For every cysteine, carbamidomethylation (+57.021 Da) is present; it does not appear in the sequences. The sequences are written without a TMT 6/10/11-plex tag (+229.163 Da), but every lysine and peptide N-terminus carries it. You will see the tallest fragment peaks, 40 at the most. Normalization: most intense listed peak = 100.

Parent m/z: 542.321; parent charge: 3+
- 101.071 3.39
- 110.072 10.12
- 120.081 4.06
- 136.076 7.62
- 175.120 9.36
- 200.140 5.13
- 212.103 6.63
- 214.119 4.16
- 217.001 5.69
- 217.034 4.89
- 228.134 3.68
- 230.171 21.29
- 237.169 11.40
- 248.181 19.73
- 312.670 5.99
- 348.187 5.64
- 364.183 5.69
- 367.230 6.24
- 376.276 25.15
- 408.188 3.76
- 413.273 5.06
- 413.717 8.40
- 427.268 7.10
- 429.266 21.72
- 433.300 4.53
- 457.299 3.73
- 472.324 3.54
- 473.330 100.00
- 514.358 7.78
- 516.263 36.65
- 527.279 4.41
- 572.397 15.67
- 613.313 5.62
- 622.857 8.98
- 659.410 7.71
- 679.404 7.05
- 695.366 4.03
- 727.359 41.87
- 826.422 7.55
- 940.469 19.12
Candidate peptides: {"GNDPNVNIVPK": "99%"}
Elemental formula: C66[13C]8H123N17[15N]2O21
Calculated mass: 1623.9350 Da
Fragment annotation: 473.33 y_2 | 727.36 b_5 | 516.26 b_3 | 376.28 y_1 | 230.17 whole tag | 940.47 b_7 | 572.40 y_3 | 237.17 y_2^2 | 826.42 b_6 | 212.10 internal PN | 613.31 b_4 | 200.14 internal NI-28 | 214.12 internal NV | 228.13 internal NI

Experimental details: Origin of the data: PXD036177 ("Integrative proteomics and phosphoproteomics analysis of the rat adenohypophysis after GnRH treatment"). Organism(s): Rattus norvegicus. Conditions of this sample: material: adenohypophysis; multiplexed conditions: negative control and GnRH (gonadorelin) treated. The proteins had been digested by trypsin. Mass spectrometer Q Exactive HF, fragmentation HCD.